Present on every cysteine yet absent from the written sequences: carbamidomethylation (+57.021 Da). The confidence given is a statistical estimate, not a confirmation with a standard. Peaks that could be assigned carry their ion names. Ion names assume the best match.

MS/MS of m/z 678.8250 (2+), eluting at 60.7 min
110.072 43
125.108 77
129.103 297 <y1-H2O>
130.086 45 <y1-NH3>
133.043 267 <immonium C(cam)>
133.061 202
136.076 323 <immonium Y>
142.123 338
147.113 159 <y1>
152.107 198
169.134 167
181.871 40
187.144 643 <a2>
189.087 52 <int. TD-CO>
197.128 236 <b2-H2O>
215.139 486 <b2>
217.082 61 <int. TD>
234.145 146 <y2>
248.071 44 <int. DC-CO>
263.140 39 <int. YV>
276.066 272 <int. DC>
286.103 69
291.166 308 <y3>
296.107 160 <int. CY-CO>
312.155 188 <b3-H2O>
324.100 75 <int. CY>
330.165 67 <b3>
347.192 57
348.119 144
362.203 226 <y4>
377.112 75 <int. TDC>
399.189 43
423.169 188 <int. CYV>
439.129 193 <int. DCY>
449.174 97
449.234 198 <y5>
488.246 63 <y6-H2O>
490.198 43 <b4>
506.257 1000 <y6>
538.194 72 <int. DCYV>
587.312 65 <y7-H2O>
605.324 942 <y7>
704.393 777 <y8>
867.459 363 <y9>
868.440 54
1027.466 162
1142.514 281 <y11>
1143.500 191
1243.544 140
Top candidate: LTDCYVVGSAGSK 99%
Theoretical neutral mass: 1355.6391 Da
Error: -2.7 ppm
Explained intensity: 81%
Bonds covered: 11 of 12
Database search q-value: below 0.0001
Order not shown by the fragments: L1-T2

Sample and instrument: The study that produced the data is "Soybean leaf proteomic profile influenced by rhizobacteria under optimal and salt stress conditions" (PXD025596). Biological source: Glycine max. The sample: material: leaf; setting: growth chamber, vermiculite; time: 28 days after planting. Cleaved with trypsin. Mass spectrometer: Q Exactive HF.